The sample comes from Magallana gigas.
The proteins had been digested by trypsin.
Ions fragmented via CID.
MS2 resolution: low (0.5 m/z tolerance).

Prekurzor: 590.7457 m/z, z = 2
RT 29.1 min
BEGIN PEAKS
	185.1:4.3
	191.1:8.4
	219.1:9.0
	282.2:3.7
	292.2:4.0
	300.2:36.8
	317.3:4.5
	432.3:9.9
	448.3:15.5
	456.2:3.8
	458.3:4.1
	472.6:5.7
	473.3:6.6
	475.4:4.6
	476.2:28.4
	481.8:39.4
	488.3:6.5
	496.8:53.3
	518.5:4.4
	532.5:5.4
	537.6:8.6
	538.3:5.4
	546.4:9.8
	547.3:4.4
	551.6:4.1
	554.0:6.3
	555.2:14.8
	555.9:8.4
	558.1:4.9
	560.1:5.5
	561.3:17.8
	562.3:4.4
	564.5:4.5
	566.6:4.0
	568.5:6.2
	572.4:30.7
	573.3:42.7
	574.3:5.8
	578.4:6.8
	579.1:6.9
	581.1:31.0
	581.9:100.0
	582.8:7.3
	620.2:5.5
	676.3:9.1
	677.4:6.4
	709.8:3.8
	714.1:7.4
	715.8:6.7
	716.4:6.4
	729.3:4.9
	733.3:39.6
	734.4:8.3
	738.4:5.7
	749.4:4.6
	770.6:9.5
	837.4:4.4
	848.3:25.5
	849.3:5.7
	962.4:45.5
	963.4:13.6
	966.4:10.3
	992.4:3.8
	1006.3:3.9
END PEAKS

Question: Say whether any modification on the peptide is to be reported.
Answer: No modifications to list.

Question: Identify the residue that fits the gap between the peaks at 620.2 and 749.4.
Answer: The step is 129.2; glutamate (E) has residue mass 129.0 and matches it.

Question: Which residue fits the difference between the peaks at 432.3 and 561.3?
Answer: The spacing of 129.0 matches glutamate (E), whose residue mass is 129.0.

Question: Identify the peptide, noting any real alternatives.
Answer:
1) AFNDGDEDAAR (prob. 99%)

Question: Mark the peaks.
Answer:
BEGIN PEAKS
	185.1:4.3 n/a
	191.1:8.4 a2
	219.1:9.0 b2
	282.2:3.7 n/a
	292.2:4.0 n/a
	300.2:36.8 y3-NH3
	317.3:4.5 y3
	432.3:9.9 y4
	448.3:15.5 b4
	456.2:3.8 n/a
	458.3:4.1 n/a
	472.6:5.7 n/a
	473.3:6.6 n/a
	475.4:4.6 n/a
	476.2:28.4 n/a
	481.8:39.4 y9^2
	488.3:6.5 n/a
	496.8:53.3 n/a
	518.5:4.4 n/a
	532.5:5.4 n/a
	537.6:8.6 n/a
	538.3:5.4 n/a
	546.4:9.8 y10-H2O^2
	547.3:4.4 n/a
	551.6:4.1 n/a
	554.0:6.3 n/a
	555.2:14.8 y10^2
	555.9:8.4 n/a
	558.1:4.9 n/a
	560.1:5.5 n/a
	561.3:17.8 y5
	562.3:4.4 y5 13C
	564.5:4.5 n/a
	566.6:4.0 n/a
	568.5:6.2 n/a
	572.4:30.7 n/a
	573.3:42.7 n/a
	574.3:5.8 n/a
	578.4:6.8 n/a
	579.1:6.9 n/a
	581.1:31.0 n/a
	581.9:100.0 prec-H2O^2
	582.8:7.3 n/a
	620.2:5.5 b6
	676.3:9.1 y6
	677.4:6.4 n/a
	709.8:3.8 n/a
	714.1:7.4 n/a
	715.8:6.7 n/a
	716.4:6.4 n/a
	729.3:4.9 n/a
	733.3:39.6 y7
	734.4:8.3 y7 13C
	738.4:5.7 n/a
	749.4:4.6 b7
	770.6:9.5 n/a
	837.4:4.4 n/a
	848.3:25.5 y8
	849.3:5.7 y8 13C
	962.4:45.5 y9
	963.4:13.6 y9 13C
	966.4:10.3 n/a
	992.4:3.8 n/a
	1006.3:3.9 b10
END PEAKS

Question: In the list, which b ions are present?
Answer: b2, b4, b6, b7 and b10.